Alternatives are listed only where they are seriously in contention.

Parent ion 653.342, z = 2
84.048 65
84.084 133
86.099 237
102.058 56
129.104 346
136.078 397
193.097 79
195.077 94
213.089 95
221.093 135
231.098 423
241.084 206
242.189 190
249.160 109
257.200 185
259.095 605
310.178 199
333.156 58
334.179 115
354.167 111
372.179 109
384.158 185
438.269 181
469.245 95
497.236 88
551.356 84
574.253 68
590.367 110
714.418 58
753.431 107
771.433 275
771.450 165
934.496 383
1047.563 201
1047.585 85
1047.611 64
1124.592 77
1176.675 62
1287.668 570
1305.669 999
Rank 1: EELYGYLKKY (prob. 99%)
Elemental formula: C63H92N12O18 | Calculated mass: 1304.6653 Da | Share of listed intensity explained: 64% | Species: Homo sapiens | Observed mass: 1304.669 Da | Residues the ladder does not order: none
Explained peaks:
84.048 65 ?
84.084 133 ?
86.099 237 imm L/I
102.058 56 ?
129.104 346 ?
136.078 397 imm Y
193.097 79 YG-CO internal
195.077 94 ?
213.089 95 ?
221.093 135 YG internal
231.098 423 a2
241.084 206 b2-H2O
242.189 190 ?
249.160 109 ?
257.200 185 ?
259.095 605 b2
310.178 199 y2
333.156 58 ?
334.179 115 ?
354.167 111 b3-H2O
372.179 109 b3
384.158 185 YGY internal
438.269 181 y3
469.245 95 ?
497.236 88 LYGY internal
551.356 84 y4
574.253 68 b5-H2O
590.367 110 ?
714.418 58 y5
753.431 107 ?
771.433 275 y6
771.450 165 ?
934.496 383 y7
1047.563 201 ?
1047.585 85 y8
1047.611 64 ?
1124.592 77 b9
1176.675 62 ?
1287.668 570 ?
1305.669 999 p

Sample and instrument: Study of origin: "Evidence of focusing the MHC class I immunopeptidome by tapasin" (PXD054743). Species: Homo sapiens. Non-denaturing cell lysis, MHC class I immunoaffinity purification with pan-HLA class I antibody W6/32, acid elution of peptides, fractionation into 9 peptide pools per line; DDA on a SCIEX TripleTOF 5600+. Sample conditions: strain: LCL 721.220; material: B-lymphoblast cell line; genotype: HLA-B*44:02 with tapasin; extract: MHC class I immunoaffinity purified peptides, acid eluted; fraction: 8. The peptides were measured without protease digestion. MS used: TripleTOF 5600.